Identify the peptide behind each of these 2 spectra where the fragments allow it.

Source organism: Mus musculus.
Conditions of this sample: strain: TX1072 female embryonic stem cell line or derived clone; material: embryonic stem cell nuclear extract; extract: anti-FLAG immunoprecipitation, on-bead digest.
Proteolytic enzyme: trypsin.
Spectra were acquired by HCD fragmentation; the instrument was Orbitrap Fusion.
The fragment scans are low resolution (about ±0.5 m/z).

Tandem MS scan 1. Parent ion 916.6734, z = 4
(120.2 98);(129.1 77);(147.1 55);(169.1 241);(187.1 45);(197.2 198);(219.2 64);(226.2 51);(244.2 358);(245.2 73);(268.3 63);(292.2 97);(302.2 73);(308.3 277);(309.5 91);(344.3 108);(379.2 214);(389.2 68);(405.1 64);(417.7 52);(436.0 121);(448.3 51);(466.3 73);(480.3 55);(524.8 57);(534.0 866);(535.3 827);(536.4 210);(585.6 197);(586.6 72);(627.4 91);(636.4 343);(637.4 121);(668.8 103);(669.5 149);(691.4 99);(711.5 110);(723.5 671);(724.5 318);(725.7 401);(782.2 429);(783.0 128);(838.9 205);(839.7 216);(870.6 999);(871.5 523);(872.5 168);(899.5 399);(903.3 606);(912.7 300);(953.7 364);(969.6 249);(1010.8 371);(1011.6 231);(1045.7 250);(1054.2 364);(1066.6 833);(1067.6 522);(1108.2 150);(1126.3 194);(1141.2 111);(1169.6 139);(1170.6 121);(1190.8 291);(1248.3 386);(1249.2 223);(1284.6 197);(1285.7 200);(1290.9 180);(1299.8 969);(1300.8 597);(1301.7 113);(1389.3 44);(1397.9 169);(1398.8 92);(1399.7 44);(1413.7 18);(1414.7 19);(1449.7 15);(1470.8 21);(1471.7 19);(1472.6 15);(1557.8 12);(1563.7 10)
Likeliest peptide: LGHASTNQSDTSHLLNQTGGSSGEDCPVFSTPGHPK 99%
Modified residues: none | Theoretical neutral mass: 3662.6656 Da | From protein: RNA-binding protein 27 (Rbm27, Q5SFM8) | Residues: 752-787 | Observed mass: 3662.664 Da | Stretches of unproven order: L1-H3, T6-Q8, S9-L14, P32-H34
Peak labels: y1 at 147.1 | y2 at 244.2 | y5 at 535.3 | y5²⁺ at 268.3 | y6 at 636.4 | y7 at 723.5 | y8 at 870.6 | y8²⁺ at 436.0 | y9 at 969.6 | y10 at 1066.6 | y10²⁺ at 534.0 | y11 at 1169.6 | y11²⁺ at 585.6 | y12 at 1284.6 | y13 at 1413.7 | y14 at 1470.8 | y15 at 1557.8 | y22²⁺ at 1108.2 | b3 at 308.3 | b4 at 379.2 | b5 at 466.3 | b8²⁺ at 405.1 | b14 at 1449.7 | b14²⁺ at 725.7 | b15²⁺ at 782.2 | b16²⁺ at 838.9 | b17²⁺ at 903.3 | b18²⁺ at 953.7 | b20²⁺ at 1010.8 | b21²⁺ at 1054.2 | b23²⁺ at 1126.3 | b24²⁺ at 1190.8 | b25²⁺ at 1248.3 | b26²⁺ at 1299.8 | b27³⁺ at 899.5 | b28²⁺ at 1397.9 | b34³⁺ at 1141.2 | y1-H2O at 129.1 | y2-H2O at 226.2 | b5-H2O at 448.3 | imm(F) at 120.2 | y5 iso1 at 536.4 | y6 iso1 at 637.4 | y7 iso1 at 724.5 | y8 iso1 at 871.5 | y10 iso1 at 1067.6 | y11 iso1 at 1170.6 | y12 iso1 at 1285.7 | y13 iso1 at 1414.7 | y14 iso1 at 1471.7

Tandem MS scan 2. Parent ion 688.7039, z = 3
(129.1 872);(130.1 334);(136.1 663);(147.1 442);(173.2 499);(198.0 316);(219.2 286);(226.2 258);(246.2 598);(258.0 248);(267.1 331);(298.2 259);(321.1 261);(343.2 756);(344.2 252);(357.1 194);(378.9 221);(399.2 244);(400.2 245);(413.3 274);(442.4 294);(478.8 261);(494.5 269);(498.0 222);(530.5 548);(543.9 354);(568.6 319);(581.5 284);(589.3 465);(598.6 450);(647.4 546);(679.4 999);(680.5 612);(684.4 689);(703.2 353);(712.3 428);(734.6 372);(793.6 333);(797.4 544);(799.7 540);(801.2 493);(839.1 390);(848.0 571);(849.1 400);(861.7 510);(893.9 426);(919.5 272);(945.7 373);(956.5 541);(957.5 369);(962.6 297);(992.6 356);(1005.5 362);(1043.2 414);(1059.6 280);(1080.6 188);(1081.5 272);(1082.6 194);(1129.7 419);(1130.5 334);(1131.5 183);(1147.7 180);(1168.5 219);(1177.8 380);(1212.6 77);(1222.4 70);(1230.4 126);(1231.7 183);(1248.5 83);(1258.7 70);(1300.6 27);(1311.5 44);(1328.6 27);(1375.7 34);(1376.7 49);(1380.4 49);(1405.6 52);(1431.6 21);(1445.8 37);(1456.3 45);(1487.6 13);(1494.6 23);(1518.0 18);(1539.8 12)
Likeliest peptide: MM(+15.99)GKPQTSGAYVLNKVPVK 75% / M(+15.99)MGKPQTSGAYVLNKVPVK 20%
The site of the modification is ambiguous.
From protein: RNA-binding protein 27 (Rbm27, Q5SFM8) | Residues: 731-749 | Observed mass: 2063.090 Da
Peak labels (best match): y1 at 147.1 | y2 at 246.2 | y3 at 343.2 | y4 at 442.4 | y6 at 684.4 | y7 at 797.4 | y7²⁺ at 399.2 | y9 at 1059.6 | y9²⁺ at 530.5 | y13 at 1375.7 | y15²⁺ at 801.2 | y17²⁺ at 893.9 | b10 at 1005.5 | b11 at 1168.5 | b14 at 1494.6 | b16²⁺ at 861.7 | y1-H2O at 129.1 | b10-H2O²⁺ at 494.5 | imm(Y) at 136.1